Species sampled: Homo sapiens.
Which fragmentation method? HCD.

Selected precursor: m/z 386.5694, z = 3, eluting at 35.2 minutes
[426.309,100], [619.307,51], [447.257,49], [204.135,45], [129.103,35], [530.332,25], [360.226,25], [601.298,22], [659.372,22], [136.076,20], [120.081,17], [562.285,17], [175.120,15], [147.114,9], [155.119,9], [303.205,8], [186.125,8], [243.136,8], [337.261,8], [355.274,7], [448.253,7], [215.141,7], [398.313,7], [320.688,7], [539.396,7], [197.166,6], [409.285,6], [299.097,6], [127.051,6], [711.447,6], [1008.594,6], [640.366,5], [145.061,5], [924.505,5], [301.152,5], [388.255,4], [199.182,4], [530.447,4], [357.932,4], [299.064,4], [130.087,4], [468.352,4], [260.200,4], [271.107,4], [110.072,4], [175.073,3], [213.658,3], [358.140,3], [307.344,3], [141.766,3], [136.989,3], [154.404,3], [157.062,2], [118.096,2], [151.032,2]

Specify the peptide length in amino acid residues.
Length: 12 residues.

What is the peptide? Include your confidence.
KLLALGDSGVGK
Match probability: 0.99

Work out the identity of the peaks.
- y1 +K, 147.114
- y2 +G, 204.135
- y3 +V, 303.205
- y4 +G, 360.226
- y5 +S, 447.257
- y6 +D, 562.285
- y7 +G, 619.307
- b3 +KLL, 355.274
- b4 +A, 426.309
- b4++, 213.658
- b5 +L, 539.396
- b7 +GD, 711.447
- y1-H2O, 129.103
- y1-NH3, 130.087
- y2-H2O, 186.125
- y7-H2O, 601.298
- y7-H2O++, 301.152
- b3-H2O, 337.261
- b4-NH3, 409.285
- a4, 398.313
- internal-SG-H2O, 127.051
- internal-SG, 145.061

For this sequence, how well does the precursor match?
Theoretical m/z 386.5678; mass error +4.1 ppm.

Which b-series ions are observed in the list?
b3, b4, b5 and b7.

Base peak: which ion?
The signal at m/z 426.309 is annotated b4: the first 4 residues (KLLA), charge 1+.